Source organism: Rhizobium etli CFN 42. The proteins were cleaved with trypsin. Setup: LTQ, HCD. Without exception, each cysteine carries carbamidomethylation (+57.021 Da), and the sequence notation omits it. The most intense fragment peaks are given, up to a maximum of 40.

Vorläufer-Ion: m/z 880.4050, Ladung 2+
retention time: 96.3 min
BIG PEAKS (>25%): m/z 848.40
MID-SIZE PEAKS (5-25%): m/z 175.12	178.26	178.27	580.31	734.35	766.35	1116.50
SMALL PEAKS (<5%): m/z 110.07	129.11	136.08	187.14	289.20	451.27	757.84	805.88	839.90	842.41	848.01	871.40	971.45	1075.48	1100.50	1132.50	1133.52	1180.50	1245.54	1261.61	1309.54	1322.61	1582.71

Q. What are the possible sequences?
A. {"LDQM(ox)REEFDEYLR": 0.99}

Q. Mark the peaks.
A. 136.08 is imm(Y), 175.12 is y1, 451.27 is y3, 580.31 is y4, 734.35 is y11-CH4SO++, 757.84 is y11-NH3++, 766.35 is y11++, 842.41 is y6, 848.40 is p-CH4SO++, 871.40 is p-H2O++, 971.45 is y7, 1100.50 is y8, 1116.50 is b9-CH4SO, 1180.50 is b9, 1245.54 is b10-CH4SO, 1309.54 is b10, 1582.71 is y12-CH4SO

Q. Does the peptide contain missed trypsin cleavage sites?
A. Missed after R5; count 1.

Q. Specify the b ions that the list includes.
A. b9 and b10.

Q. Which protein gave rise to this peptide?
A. Hypothetical conserved protein (RHE_CH00018, Q2KE85), residues 124 to 136.

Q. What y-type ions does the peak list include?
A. y1, y3, y4, y6, y7, y8 and y11.